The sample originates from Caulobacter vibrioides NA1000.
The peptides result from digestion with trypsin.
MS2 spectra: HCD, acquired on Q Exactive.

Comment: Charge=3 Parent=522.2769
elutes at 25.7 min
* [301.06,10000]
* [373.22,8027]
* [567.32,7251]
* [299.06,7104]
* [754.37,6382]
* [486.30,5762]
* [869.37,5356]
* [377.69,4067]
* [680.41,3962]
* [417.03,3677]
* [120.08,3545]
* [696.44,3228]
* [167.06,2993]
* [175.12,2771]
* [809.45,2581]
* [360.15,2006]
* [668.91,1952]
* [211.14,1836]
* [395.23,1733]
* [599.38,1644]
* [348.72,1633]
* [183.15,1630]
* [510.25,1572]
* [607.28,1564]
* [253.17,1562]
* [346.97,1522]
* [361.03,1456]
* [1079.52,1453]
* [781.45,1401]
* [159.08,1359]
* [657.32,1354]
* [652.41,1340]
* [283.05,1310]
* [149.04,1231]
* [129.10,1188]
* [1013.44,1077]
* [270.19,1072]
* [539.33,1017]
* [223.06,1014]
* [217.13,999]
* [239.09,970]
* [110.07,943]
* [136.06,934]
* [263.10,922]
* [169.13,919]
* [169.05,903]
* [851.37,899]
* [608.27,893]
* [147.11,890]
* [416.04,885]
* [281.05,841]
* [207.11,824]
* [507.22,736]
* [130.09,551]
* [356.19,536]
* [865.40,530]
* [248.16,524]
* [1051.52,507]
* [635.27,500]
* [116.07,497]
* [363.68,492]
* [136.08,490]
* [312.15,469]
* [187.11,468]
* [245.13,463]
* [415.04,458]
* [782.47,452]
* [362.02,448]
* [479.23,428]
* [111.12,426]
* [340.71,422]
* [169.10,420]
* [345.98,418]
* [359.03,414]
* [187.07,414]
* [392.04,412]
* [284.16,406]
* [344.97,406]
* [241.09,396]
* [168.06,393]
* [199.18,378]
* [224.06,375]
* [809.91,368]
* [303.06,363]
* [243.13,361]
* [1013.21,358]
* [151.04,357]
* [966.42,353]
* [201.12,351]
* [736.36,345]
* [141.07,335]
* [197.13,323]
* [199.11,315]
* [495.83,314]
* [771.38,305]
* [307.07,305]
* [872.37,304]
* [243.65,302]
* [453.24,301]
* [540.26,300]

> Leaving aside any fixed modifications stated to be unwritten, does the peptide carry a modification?
No modifications to list.

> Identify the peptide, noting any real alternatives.
SFRSEFDPLLPTR
Conf.: firm, 99%

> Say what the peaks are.
imm(F) = 120.08, y1 = 175.12, y3++ = 187.11, a2 = 207.11, y4++ = 243.65, y6++ = 348.72, y3-NH3 = 356.19, internal FDP = 360.15, y3 = 373.22, y4 = 486.30, b9++ = 540.26, y5 = 599.38, b5 = 607.28, y6 = 696.44, b7-H2O = 851.37, b7 = 869.37, b8 = 966.42, a9 = 1051.52, b9 = 1079.52

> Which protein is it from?
LPS-assembly protein LptD (lptD, A0A0H3CA88), residues 640 to 652.

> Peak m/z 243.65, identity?
The ion y4++ gives the peak at m/z 243.65; it corresponds to the last 4 residues (LPTR), charge 2+.